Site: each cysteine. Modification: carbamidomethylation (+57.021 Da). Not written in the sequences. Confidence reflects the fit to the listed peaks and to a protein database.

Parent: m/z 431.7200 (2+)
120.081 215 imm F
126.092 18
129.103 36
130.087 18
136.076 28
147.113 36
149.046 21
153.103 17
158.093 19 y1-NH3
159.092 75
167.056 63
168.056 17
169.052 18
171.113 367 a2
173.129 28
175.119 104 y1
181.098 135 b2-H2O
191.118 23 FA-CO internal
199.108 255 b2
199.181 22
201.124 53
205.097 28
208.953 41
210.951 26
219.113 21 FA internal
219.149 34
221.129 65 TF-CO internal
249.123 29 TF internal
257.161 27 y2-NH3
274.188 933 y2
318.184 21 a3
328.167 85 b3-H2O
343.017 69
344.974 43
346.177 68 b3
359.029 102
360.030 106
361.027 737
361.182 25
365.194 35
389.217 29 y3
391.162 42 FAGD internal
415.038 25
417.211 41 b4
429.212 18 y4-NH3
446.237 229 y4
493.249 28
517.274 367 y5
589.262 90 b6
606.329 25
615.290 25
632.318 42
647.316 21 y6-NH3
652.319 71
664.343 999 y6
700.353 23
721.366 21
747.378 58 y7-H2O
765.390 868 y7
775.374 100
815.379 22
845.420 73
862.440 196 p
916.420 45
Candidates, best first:
- PTFAGDVR - probable, 90%
Calculated monoisotopic mass: 861.4345 Da; Mass error: -10.4 ppm; Precursor neutral mass: 861.425 Da; Specificity: one end was not made by the enzyme

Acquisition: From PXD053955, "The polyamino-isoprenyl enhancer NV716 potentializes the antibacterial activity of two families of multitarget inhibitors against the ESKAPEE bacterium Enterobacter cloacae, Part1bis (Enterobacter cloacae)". The sample was obtained from Enterobacter cloacae. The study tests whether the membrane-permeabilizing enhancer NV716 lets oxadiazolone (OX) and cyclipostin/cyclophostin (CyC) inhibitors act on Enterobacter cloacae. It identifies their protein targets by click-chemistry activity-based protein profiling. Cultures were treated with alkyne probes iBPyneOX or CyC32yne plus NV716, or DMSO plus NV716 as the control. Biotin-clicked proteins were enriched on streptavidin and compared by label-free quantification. The sample: strain: ATCC 23355; material: cell lysate; extract: streptavidin enrichment of click-labelled proteins. Digestion protease: trypsin. MS/MS acquired on Q Exactive Plus. The peak lists were processed by MaxQuant, which moves fragments of known charge to their 1+ m/z.